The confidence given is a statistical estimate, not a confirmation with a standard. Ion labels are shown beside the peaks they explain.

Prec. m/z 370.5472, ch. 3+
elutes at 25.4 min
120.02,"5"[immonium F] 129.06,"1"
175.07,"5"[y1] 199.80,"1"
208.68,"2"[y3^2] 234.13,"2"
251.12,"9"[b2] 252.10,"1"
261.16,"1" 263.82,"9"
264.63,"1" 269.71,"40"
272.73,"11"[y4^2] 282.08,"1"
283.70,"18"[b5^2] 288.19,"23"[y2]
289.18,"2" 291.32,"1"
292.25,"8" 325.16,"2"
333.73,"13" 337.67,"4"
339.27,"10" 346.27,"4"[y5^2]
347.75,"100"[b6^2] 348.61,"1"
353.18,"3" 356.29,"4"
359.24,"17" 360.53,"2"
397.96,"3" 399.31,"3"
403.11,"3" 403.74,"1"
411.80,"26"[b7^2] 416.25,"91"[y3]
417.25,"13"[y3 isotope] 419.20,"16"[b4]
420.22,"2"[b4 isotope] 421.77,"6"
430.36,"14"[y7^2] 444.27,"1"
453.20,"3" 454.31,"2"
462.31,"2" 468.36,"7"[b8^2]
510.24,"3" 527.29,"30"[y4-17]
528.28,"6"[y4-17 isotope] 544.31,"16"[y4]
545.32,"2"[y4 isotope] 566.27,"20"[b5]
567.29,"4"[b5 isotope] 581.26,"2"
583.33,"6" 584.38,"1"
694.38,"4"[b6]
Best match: LHPAFQQLR
Conf.: near certain, 99%
Next best: none close
PTMs: none; Bonds covered: 6 of 8; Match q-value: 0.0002; Source protein: Alpha-1,4-glucan:maltose-1-phosphate maltosyltransferase (glgE, P9WQ17); Stretches of unproven order: L1-H2, P3-A4

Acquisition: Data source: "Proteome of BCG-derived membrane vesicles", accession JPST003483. The sample comes from Mycobacterium tuberculosis variant bovis BCG. The sample: strain: BCG; material: membrane vesicles; extract: SDS-PAGE in-gel tryptic digest. The enzyme used for digestion was trypsin. Spectrometer: LTQ Orbitrap Velos Pro. Fragment masses are of low resolution, good to about 0.5 m/z.